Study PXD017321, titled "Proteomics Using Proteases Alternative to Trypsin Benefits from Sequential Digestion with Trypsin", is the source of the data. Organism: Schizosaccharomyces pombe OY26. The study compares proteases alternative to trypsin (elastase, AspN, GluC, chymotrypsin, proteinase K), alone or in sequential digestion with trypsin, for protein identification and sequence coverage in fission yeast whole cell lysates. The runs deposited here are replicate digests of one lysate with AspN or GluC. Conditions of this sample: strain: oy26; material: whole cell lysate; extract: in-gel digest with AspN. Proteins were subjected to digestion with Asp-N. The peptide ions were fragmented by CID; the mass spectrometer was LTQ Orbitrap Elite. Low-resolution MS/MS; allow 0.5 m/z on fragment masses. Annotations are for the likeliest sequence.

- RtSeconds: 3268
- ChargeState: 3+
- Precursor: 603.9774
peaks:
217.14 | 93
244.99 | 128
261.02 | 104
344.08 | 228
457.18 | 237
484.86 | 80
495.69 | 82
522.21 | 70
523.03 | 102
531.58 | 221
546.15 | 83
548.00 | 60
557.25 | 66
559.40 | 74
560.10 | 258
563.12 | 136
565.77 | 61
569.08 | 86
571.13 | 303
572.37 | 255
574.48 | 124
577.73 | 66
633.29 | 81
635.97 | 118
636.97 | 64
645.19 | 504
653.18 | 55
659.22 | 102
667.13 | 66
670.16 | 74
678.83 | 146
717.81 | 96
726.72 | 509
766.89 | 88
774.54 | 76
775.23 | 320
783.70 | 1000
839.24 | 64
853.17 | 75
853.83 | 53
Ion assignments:
y(2)+	261.02
y(5)+	633.29
y(8)++	495.69
y(9)++	531.58
y(11)++	645.19
y(12)++	726.72
y(12)+++	484.86
y(13)++	783.70
y(14)+++	565.77
b(2)+	244.99
b(13)++	775.23
a(2)+	217.14
b(5)+ or y(11)-H2O++	635.97
Possible sequences:
1. DENYNLAKTQMLKNK	near certain, 99%
PTMs: none
Elemental formula: C77H128N22O26S
Theoretical neutral mass: 1808.9091 Da
Bonds covered: 8 of 14
Source protein: Probable NAD-specific glutamate dehydrogenase (gdh2, Q9USN5)
Protein positions: 632-646
Species: Schizosaccharomyces pombe
Observed mass: 1808.910 Da
Order taken from the database: N5-L6, K8-Q10, M11-K13, N14-K15